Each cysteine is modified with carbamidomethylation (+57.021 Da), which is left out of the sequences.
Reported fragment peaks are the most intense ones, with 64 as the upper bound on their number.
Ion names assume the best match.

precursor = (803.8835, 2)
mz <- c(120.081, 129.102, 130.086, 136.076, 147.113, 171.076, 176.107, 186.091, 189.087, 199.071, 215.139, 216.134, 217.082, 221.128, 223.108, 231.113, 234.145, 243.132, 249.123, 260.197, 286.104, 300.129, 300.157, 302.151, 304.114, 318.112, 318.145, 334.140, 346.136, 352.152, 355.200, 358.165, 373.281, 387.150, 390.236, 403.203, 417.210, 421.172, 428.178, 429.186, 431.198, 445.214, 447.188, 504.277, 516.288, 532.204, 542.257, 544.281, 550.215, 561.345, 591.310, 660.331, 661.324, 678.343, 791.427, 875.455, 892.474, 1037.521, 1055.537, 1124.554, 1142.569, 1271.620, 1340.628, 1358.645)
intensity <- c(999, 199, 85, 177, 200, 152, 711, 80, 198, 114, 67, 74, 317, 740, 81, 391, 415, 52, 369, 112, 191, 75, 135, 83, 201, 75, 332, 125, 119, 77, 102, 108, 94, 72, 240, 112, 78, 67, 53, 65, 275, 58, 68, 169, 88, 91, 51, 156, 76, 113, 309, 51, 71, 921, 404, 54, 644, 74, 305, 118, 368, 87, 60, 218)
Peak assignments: 147.113 = y1, 234.145 = y2, 390.236 = y4, 504.277 = y5, 591.310 = y6, 678.343 = y7, 791.427 = y8, 892.474 = y9, 1055.537 = y10, 1142.569 = y11, 1271.620 = y12, 1358.645 = y13, 249.123 = b2, 129.102 = y1-H2O, 130.086 = y1-NH3, 216.134 = y2-H2O, 660.331 = y7-H2O, 875.455 = y9-NH3, 1037.521 = y10-H2O, 1124.554 = y11-H2O, 1340.628 = y13-H2O, 231.113 = b2-H2O, 318.145 = b3-H2O, 447.188 = b4-H2O, 221.128 = a2, 171.076 = int(TS-H2O), 189.087 = int(TS), 199.071 = int(SE-H2O), 215.139 = int(TI), 217.082 = int(SE), 286.104 = int(SES-H2O), 304.114 = int(SES), 334.140 = int(SYT-H2O), 346.136 = int(SSNG), 352.152 = int(SYT), 120.081 = F immonium, 136.076 = Y immonium
Call: FTSESYTISSNGVSK
How sure: almost certain
Runners-up: none
Formula: C69H107N17O27 | Calculated monoisotopic mass: 1605.7522 Da | Bonds covered: 12 of 14 | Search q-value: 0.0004 | Measured neutral mass: 1605.752 Da

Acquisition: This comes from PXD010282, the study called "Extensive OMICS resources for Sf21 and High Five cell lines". Species in the dataset: Spodoptera frugiperda and Trichoplusia ni. The sample: strain: Sf21; material: cells; extract: tryptic peptides, high pH reversed-phase prefractionated; method: MaxQuant Andromeda peak list, HCD FTMS. The digesting enzyme was trypsin. Charge deconvolution was applied to those fragments whose charge was readable.